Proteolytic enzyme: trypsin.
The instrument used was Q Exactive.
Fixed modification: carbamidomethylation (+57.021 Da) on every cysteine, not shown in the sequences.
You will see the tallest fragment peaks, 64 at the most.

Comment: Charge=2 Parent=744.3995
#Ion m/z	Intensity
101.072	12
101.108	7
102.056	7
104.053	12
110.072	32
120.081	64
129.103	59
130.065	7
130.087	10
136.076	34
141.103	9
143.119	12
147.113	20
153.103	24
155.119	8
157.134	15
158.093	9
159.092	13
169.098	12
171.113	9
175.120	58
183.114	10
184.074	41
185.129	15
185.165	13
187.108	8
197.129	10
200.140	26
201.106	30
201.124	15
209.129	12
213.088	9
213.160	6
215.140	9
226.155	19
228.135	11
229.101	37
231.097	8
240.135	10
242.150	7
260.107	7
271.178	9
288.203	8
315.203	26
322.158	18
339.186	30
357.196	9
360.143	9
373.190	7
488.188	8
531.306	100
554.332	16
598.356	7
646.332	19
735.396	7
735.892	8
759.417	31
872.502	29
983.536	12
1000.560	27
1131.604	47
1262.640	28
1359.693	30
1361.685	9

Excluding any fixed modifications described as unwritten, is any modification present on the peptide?
No.

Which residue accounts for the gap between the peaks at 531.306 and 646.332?
The residue mass of aspartate (D) is 115.027, which matches the gap of 115.026.

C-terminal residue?
It is arginine (R).

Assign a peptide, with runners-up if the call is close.
KPMMQLLDGWLR
Confidence: confident

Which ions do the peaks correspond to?
531.306 -> y4, 175.120 -> y1, 1131.604 -> y9, 229.101 -> internal PM, 759.417 -> y6, 201.106 -> internal PM-CO, 1359.693 -> y11, 339.186 -> b3-H2O, 872.502 -> y7, 1262.640 -> y10, 1000.560 -> y8, 226.155 -> b2, 646.332 -> y5, 159.092 -> imm W, 983.536 -> y8-NH3, 209.129 -> b2-NH3, 104.053 -> imm M, 101.072 -> imm Q, 271.178 -> y2-NH3, 357.196 -> b3, 158.093 -> y1-NH3, 360.143 -> internal PMM, 735.892 -> parent-NH3²⁺, 288.203 -> y2, 735.396 -> parent-H2O²⁺, 260.107 -> internal MQ, 101.108 -> a1, 373.190 -> internal MQL, 242.150 -> internal QL

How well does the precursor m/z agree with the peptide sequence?
Expected m/z 744.3967; deviation +3.8 ppm.

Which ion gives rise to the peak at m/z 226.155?
The peak at m/z 226.155 belongs to b2, i.e. the first 2 residues (KP), charge 1+.